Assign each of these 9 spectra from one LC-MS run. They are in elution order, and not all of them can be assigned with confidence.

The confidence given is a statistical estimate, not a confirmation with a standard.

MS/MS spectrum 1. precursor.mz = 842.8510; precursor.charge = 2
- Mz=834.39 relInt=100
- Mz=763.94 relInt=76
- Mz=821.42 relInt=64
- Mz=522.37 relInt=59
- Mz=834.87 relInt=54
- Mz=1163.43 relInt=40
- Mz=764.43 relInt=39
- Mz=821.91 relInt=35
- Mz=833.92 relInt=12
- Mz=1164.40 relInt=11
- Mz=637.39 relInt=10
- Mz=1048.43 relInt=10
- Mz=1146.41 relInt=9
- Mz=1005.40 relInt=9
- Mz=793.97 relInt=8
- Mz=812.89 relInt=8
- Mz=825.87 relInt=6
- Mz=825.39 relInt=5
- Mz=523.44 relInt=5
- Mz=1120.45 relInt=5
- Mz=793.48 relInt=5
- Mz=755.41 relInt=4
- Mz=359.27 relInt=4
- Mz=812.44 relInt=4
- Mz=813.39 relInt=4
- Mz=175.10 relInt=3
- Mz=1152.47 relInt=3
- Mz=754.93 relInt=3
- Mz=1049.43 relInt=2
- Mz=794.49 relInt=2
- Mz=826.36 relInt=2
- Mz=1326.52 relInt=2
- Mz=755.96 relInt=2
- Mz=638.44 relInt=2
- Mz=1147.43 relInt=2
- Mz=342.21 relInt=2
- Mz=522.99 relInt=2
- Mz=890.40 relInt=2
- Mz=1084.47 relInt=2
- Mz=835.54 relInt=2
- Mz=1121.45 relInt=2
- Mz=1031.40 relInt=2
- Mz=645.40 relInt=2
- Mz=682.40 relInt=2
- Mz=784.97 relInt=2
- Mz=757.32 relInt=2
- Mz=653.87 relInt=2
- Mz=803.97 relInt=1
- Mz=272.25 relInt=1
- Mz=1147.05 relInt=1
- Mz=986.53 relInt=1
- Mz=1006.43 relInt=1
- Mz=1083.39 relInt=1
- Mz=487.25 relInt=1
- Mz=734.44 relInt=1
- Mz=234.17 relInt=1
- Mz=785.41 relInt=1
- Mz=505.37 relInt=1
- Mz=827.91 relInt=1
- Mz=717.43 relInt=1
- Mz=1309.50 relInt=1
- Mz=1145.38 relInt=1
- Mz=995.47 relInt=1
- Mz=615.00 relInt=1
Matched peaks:
| m/z | ion |
|---|---|
| 175.10 | y1 |
| 359.27 | y3 |
| 522.37 | y4 |
| 637.39 | y5 |
| 763.94 | y13++ |
| 1048.43 | b9 |
| 1163.43 | b10 |
| 1326.52 | b11 |
| 1152.47 | y10-NH3 |
| 754.93 | y13-H2O++ |
| 1146.41 | b10-NH3 |
| 833.92 | precursor-H2O++ |
| 638.44 | y5 isotope |
| 1049.43 | b9 isotope |
| 1164.40 | b10 isotope |
Suggested sequence: [Carbamyl]-DYGHSSSRDDYPSR
Probability correct: 65%

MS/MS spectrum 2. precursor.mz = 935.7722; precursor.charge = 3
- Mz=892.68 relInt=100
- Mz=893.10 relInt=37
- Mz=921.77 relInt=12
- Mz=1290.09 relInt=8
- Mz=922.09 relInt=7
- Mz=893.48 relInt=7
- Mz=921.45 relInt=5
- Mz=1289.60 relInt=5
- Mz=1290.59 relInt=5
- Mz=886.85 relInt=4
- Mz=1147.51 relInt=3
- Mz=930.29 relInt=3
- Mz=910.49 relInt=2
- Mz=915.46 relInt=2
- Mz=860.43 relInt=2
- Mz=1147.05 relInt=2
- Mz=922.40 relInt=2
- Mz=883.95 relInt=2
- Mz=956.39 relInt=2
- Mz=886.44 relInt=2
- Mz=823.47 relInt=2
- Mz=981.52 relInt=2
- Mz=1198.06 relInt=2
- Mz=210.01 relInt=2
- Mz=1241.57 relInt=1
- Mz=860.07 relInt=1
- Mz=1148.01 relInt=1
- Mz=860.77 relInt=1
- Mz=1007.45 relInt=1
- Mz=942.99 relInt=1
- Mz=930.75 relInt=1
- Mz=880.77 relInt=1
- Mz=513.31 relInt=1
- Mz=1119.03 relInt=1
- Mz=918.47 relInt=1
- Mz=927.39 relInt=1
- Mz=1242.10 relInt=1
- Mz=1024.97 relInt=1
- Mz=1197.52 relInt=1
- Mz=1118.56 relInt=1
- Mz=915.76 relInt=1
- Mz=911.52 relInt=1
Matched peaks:
| m/z | ion |
|---|---|
| 910.49 | y9 |
| 1147.51 | y23++ |
| 1290.09 | y26++ |
| 860.43 | y26+++ |
| 892.68 | y27+++ |
| 921.45 | b9 |
| 911.52 | y9 isotope |
Suggested sequence: [Carbamyl]-SPPSTGSTYGSSQKEESAASGGAAYTKR
Probability correct: 40%

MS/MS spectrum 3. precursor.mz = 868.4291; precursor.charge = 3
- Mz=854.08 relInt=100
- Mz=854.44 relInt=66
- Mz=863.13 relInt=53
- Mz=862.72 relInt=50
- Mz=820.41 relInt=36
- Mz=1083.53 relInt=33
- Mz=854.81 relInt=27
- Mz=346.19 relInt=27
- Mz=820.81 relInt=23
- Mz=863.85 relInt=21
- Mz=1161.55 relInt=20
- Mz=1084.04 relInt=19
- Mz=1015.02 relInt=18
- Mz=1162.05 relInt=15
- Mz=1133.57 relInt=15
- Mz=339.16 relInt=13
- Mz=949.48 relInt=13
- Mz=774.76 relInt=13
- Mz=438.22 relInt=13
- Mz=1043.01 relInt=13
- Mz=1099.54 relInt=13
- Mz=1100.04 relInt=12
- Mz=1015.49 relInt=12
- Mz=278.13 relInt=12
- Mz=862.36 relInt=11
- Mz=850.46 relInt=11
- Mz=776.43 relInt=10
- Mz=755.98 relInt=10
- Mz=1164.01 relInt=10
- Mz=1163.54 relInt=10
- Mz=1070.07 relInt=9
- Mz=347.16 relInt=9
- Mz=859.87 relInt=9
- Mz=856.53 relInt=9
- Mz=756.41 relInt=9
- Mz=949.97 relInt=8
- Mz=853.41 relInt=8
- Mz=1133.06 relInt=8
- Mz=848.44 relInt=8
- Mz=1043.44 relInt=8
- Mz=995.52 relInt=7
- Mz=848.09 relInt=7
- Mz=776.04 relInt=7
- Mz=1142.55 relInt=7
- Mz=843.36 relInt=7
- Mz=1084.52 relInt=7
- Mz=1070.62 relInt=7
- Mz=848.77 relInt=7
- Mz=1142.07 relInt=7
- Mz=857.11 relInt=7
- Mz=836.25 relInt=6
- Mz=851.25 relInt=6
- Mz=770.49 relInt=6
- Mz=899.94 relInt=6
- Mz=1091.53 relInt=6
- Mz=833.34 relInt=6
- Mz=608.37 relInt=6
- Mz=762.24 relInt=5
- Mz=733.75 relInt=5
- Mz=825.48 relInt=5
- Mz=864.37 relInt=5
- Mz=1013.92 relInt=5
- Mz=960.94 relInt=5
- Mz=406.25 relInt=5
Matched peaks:
| m/z | ion |
|---|---|
| 278.13 | y2 |
| 406.25 | y3 |
| 843.36 | y15++ |
| 899.94 | y16++ |
| 949.48 | y17++ |
| 1015.02 | y18++ |
| 1083.53 | y19++ |
| 1133.06 | y20++ |
| 1161.55 | y21++ |
| 774.76 | y21+++ |
| 820.81 | y22+++ |
| 339.16 | b3 |
| 438.22 | b4 |
| 848.09 | b15++ |
| 1043.01 | b19++ |
| 1099.54 | b20++ |
| 1164.01 | b21++ |
| 776.43 | b21+++ |
| 755.98 | b13++ or y20+++ |
| 862.72 | precursor-H2O+++ |
Suggested sequence: [Carbamyl]-THGVHMVLNHQGRPSGDAFIQMK
Probability correct: 80%

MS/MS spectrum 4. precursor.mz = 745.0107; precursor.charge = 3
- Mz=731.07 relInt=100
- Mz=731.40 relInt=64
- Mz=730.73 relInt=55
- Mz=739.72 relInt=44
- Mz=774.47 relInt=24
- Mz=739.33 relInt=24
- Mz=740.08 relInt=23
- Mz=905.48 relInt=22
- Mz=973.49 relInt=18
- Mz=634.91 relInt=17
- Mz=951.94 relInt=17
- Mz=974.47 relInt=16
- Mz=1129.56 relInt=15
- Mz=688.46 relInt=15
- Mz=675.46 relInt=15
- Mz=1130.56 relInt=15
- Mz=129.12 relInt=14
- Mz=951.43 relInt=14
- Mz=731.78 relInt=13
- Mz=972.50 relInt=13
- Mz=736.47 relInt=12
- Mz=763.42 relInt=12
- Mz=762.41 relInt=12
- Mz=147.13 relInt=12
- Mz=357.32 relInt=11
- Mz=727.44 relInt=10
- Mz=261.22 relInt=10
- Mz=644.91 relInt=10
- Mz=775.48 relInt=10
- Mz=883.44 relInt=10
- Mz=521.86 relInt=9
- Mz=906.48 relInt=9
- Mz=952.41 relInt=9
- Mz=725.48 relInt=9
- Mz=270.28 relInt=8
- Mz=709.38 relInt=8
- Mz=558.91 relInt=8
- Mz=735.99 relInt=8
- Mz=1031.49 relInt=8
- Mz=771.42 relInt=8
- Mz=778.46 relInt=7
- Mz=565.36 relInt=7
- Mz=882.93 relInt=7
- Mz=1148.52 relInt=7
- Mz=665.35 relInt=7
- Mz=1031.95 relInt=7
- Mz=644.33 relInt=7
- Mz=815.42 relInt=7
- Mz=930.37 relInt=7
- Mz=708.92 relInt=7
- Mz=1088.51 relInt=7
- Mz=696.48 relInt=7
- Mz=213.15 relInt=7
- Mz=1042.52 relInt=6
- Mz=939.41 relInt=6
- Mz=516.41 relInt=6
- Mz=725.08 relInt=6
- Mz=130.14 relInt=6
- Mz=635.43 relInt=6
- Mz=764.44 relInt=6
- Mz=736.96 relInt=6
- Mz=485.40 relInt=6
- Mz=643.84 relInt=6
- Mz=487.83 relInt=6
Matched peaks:
| m/z | ion |
|---|---|
| 147.13 | y1 |
| 357.32 | y3 |
| 675.46 | y6 |
| 774.47 | y7 |
| 905.48 | y8 |
| 1042.52 | y9 |
| 521.86 | y9++ |
| 1129.56 | y10 |
| 565.36 | y10++ |
| 882.93 | y15++ |
| 951.94 | y16++ |
| 634.91 | y16+++ |
| 1031.49 | y17++ |
| 730.73 | b11++ |
| 815.42 | b13++ |
| 129.12 | y1-H2O |
| 973.49 | b7-H2O |
| 739.33 | precursor-H2O+++ |
| 775.48 | y7 isotope |
| 906.48 | y8 isotope |
Suggested sequence: K[Carbamyl]C[Carbamidomethyl]HFC[Carbamidomethyl]QSISHMVASC[Carbamidomethyl]PLK
Probability correct: 75%
Not ruled out: [Carbamyl]-KC[Carbamidomethyl]HFC[Carbamidomethyl]QSISHMVASC[Carbamidomethyl]PLK (prob. 10%)
The peaks do not settle the modification site.

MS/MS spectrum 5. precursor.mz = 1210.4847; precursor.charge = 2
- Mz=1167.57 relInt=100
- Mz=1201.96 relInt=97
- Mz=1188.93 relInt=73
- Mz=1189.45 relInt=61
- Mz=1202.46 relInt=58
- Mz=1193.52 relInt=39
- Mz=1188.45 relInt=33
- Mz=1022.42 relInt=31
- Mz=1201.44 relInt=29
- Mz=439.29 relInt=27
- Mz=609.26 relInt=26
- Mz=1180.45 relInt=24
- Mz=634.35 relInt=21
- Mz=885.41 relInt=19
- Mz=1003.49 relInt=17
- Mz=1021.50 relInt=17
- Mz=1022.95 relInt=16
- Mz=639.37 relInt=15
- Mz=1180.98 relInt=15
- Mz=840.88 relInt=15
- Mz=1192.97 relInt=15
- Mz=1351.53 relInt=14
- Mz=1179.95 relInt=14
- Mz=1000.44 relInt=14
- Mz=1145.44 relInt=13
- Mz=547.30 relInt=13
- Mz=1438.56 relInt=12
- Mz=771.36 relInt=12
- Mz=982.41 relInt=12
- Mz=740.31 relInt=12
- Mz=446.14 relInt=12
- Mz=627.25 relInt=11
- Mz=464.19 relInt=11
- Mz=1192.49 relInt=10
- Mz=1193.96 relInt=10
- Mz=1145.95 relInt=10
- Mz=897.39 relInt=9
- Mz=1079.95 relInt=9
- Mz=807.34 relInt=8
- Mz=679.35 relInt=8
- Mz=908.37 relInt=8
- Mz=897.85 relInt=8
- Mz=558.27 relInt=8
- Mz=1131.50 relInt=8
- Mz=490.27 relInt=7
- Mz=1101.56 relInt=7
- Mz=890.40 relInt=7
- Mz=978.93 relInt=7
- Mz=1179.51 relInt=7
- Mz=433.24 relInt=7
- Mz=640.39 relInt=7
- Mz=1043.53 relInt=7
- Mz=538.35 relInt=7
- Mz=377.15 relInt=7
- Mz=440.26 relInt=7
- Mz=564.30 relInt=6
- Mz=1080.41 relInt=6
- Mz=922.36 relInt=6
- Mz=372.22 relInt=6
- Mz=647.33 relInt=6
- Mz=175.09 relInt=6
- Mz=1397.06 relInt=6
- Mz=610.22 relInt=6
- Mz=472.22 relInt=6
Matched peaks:
| m/z | ion |
|---|---|
| 175.09 | y1 |
| 433.24 | y5 |
| 490.27 | y6 |
| 547.30 | y7 |
| 634.35 | y8 |
| 771.36 | y9 |
| 885.41 | y10 |
| 1000.44 | y11 |
| 1131.50 | y12 |
| 1188.45 | y13 |
| 1351.53 | y14 |
| 1438.56 | y15 |
| 840.88 | y17++ |
| 897.39 | y18++ |
| 978.93 | y19++ |
| 1022.42 | y20++ |
| 1145.44 | y22++ |
| 377.15 | b3 |
| 464.19 | b4 |
| 627.25 | b5 |
| 740.31 | b6 |
| 982.41 | b8 |
| 472.22 | y6-H2O |
| 446.14 | b4-H2O |
| 609.26 | b5-H2O |
| 1079.95 | y21++ or b21++ |
| 1201.96 | precursor-H2O++ |
| 1202.46 | precursor-NH3++ |
Suggested sequence: [Carbamyl]-SMDSYLNQSYGMDNHSGGGGGSR
Probability correct: 85%

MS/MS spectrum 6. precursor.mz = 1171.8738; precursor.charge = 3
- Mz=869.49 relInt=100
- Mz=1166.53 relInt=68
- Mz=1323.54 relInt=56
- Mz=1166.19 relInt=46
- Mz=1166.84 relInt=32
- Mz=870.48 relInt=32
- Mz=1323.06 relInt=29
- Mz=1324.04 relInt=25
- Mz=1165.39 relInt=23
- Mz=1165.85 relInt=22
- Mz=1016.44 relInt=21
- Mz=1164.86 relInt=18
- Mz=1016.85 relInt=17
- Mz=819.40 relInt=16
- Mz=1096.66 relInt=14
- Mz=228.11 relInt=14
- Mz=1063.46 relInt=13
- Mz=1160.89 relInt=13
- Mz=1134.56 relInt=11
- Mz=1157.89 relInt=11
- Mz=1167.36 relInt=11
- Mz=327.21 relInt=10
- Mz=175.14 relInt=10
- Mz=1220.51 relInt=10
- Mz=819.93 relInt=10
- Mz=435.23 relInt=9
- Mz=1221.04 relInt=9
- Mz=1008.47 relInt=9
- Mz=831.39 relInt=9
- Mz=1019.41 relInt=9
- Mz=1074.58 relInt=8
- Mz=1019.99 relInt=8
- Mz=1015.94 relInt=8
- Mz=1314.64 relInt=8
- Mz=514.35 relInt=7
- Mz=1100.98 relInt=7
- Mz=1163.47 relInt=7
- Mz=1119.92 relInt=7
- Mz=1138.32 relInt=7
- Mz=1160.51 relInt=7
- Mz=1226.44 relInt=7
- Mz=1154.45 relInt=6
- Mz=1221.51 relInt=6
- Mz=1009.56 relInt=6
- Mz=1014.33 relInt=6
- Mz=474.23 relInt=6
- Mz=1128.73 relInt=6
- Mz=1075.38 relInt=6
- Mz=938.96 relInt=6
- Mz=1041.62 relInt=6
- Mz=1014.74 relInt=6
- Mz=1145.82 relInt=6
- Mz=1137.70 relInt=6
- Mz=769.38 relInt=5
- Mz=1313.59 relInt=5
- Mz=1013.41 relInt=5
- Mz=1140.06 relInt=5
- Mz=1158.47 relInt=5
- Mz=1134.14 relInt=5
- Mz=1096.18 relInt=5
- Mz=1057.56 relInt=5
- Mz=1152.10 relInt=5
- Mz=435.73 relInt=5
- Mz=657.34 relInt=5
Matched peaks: no assignments
Suggested sequence: no reliable match

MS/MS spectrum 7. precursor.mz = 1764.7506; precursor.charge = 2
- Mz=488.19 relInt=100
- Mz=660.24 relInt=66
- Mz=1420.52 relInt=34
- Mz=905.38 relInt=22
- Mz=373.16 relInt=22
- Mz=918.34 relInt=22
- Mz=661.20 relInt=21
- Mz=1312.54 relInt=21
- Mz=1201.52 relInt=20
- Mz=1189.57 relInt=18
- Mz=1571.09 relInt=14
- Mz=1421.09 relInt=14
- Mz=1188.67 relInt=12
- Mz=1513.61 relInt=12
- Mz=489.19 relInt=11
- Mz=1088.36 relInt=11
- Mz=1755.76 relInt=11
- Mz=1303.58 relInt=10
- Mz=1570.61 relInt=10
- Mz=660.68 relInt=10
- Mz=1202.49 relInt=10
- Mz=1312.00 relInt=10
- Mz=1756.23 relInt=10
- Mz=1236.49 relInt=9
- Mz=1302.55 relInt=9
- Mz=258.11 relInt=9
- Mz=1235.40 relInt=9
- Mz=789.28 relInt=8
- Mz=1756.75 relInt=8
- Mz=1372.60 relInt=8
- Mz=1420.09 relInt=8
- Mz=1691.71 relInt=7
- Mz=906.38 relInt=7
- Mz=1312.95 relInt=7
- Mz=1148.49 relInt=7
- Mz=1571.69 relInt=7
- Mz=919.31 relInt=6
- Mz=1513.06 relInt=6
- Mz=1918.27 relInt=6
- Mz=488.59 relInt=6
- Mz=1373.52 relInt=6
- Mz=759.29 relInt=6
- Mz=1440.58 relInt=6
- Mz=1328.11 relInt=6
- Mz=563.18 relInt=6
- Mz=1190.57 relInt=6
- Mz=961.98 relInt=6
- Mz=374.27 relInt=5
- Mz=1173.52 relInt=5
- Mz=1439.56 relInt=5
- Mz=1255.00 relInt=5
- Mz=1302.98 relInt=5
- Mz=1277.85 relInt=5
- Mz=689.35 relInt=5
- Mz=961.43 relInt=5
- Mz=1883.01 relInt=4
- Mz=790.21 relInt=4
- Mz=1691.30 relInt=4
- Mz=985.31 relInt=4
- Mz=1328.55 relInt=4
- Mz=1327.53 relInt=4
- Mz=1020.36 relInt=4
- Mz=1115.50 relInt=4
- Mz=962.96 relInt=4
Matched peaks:
| m/z | ion |
|---|---|
| 689.35 | y7 |
| 905.38 | y9 |
| 1020.36 | y10 |
| 1148.49 | y11 |
| 1235.40 | y12 |
| 1372.60 | y13 |
| 258.11 | b2 |
| 373.16 | b3 |
| 488.19 | b4 |
| 660.24 | b6 |
| 789.28 | b7 |
| 918.34 | b8 |
| 1088.36 | b10 |
| 1201.52 | b11 |
| 1302.55 | b12 |
| 1439.56 | b13 |
| 1312.54 | b23++ |
| 1420.52 | b25++ |
| 1513.61 | b27++ |
| 1571.09 | b28++ |
| 1691.30 | b31++ |
| 1173.52 | a11 |
| 374.27 | b3 isotope |
| 790.21 | b7 isotope |
| 906.38 | y9 isotope |
| 919.31 | b8 isotope |
| 1202.49 | b11 isotope |
| 1373.52 | y13 isotope |
Suggested sequence: TRDDGDEEGLLTHSEEELEHSQDTDADDGALQ picked at isotope +1
Probability correct: 95%

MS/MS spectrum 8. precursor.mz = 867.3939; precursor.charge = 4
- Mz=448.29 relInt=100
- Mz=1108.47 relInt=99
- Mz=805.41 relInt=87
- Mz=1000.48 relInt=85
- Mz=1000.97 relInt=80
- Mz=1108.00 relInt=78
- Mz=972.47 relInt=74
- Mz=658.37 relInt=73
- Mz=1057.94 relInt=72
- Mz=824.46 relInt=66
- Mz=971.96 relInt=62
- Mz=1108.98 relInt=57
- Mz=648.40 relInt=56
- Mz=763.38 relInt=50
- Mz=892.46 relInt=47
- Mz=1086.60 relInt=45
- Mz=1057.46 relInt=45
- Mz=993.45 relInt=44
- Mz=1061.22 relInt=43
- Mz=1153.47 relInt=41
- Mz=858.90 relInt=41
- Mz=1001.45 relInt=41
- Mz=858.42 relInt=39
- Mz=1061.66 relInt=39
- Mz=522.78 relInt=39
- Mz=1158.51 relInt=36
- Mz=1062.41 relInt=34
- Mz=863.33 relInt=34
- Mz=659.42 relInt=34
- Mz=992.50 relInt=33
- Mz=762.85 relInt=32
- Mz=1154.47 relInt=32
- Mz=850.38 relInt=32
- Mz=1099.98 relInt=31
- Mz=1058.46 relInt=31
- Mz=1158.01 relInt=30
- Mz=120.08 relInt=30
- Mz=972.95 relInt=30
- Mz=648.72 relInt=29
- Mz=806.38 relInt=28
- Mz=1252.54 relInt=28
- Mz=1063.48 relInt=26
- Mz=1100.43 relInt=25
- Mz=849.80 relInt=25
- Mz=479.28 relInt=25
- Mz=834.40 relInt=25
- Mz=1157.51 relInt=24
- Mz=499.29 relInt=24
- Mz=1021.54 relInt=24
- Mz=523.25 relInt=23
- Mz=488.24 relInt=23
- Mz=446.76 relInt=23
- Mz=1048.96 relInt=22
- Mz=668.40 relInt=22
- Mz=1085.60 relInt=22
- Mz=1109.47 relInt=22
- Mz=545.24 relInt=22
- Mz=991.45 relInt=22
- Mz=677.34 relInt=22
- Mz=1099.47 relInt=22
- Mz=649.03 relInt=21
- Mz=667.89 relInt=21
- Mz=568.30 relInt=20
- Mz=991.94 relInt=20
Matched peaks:
| m/z | ion |
|---|---|
| 648.40 | y6 |
| 763.38 | y7 |
| 834.40 | y8 |
| 992.50 | y10 |
| 1063.48 | y11 |
| 850.38 | y17++ |
| 971.96 | y19++ |
| 1000.48 | y20++ |
| 1057.94 | y21++ |
| 1108.47 | y22++ |
| 1158.01 | y23++ |
| 545.24 | b5 |
| 658.37 | b6 |
| 805.41 | b7 |
| 892.46 | b8 |
| 446.76 | b8++ |
| 993.45 | b9 |
| 1153.47 | b10 |
| 1252.54 | b11 |
| 677.34 | b12++ |
| 762.85 | b14++ |
| 991.45 | y20-H2O++ |
| 1099.47 | y22-NH3++ or y22-H2O++ |
| 120.08 | immonium F |
| 659.42 | b6 isotope |
| 806.38 | b7 isotope |
| 1154.47 | b10 isotope |
Suggested sequence: RGSDELFSTC[Carbamidomethyl]VTNGPFIM[Oxidation]SSNSASAAN[Deamidated]GNDSKK
Probability correct: 95%

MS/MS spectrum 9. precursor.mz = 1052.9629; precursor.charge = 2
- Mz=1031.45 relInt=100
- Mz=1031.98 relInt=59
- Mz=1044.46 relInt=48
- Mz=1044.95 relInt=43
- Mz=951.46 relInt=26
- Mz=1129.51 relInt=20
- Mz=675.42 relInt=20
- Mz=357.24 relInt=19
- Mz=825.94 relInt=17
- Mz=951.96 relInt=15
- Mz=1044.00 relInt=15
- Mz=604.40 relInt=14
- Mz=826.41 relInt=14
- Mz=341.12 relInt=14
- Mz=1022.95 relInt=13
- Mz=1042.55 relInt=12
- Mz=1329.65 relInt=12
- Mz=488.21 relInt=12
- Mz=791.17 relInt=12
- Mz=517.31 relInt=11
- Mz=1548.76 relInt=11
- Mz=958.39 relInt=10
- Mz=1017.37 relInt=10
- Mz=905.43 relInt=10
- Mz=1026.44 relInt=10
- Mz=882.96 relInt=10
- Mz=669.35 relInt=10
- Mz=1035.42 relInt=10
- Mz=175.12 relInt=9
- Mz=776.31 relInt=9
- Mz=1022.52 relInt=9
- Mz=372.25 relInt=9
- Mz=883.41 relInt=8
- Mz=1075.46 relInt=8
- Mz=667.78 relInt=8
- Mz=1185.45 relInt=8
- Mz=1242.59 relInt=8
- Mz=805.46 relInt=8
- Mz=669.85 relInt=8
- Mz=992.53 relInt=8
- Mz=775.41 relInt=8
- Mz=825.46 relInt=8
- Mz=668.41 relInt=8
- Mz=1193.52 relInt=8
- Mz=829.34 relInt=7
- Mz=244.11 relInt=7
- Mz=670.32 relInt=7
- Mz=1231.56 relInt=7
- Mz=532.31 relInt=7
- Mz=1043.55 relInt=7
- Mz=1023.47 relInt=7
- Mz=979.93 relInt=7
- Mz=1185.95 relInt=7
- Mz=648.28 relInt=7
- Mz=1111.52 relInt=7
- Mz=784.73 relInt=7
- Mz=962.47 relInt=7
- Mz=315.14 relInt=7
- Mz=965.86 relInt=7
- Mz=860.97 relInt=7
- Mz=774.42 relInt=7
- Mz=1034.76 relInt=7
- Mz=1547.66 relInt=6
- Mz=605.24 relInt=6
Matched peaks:
| m/z | ion |
|---|---|
| 357.24 | y3 |
| 517.31 | y4 |
| 604.40 | y5 |
| 675.42 | y6 |
| 774.42 | y7 |
| 905.43 | y8 |
| 1042.55 | y9 |
| 1129.51 | y10 |
| 1242.59 | y11 |
| 1329.65 | y12 |
| 882.96 | y15++ |
| 951.46 | y16++ |
| 341.12 | b2 |
| 488.21 | b3 |
| 648.28 | b4 |
| 776.31 | b5 |
| 532.31 | b8++ |
| 979.93 | b16++ |
| 1111.52 | y10-H2O |
| 958.39 | b7-H2O |
| 1035.42 | a8 |
| 1044.46 | precursor-H2O++ |
| 605.24 | y5 isotope |
| 1043.55 | y9 isotope |
Suggested sequence: [Carbamyl]-C[Carbamidomethyl]HFC[Carbamidomethyl]QSISHMVASC[Carbamidomethyl]PLK
Probability correct: 90%

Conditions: The sample was sourced from Homo sapiens. Cleavage enzyme: trypsin. Instrument: Orbitrap Fusion Lumos, HCD. Expect fragment mass errors of up to 0.5 m/z.